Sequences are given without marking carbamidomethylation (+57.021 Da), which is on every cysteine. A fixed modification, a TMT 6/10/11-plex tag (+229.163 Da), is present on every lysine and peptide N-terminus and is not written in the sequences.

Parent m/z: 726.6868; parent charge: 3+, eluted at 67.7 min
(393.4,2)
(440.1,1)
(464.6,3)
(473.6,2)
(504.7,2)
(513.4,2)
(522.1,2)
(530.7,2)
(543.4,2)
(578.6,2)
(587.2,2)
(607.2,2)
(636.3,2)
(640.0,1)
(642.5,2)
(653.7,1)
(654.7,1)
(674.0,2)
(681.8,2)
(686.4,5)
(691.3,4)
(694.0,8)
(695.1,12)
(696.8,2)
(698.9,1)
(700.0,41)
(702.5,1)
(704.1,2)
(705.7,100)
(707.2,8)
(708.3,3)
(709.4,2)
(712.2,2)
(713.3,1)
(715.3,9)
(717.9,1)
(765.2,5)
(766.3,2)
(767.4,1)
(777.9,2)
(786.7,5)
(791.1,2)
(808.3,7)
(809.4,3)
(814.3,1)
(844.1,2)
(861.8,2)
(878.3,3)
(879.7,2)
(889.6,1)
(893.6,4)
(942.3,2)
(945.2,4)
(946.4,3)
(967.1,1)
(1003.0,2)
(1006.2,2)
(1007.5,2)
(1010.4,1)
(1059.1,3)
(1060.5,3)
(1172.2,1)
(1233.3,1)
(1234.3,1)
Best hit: M(ox)DDSALQLNHTANEFAR (0.99)
PTMs: oxidation on M1
Precursor mass error: +0.5 ppm
Share of listed intensity explained: 9%
Backbone bonds with an ion: 6 of 16
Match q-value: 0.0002
Protein: Sorting nexin-18 (SNX18, Q96RF0)
Location: 438-454
Species: Homo sapiens
Precursor neutral mass: 2177.039 Da
Fragment annotation: y8²⁺ (473.6), y4 (522.1), b5 (765.2), b5 13C (766.3), y7 (808.3), y7 13C (809.4), b6 (878.3), b7 (1006.2)

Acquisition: Organism(s): Homo sapiens. Experimental condition: run type: fraction series; material: hiPSC-derived pancreatic endocrine cells and adult pancreatic islets (mixed in TMT pool); extract: basic pH reversed-phase peptide fraction. Digested with trypsin. Precursors were fragmented using CID; instrument: Orbitrap Fusion. Fragment masses are of low resolution, good to about 0.5 m/z.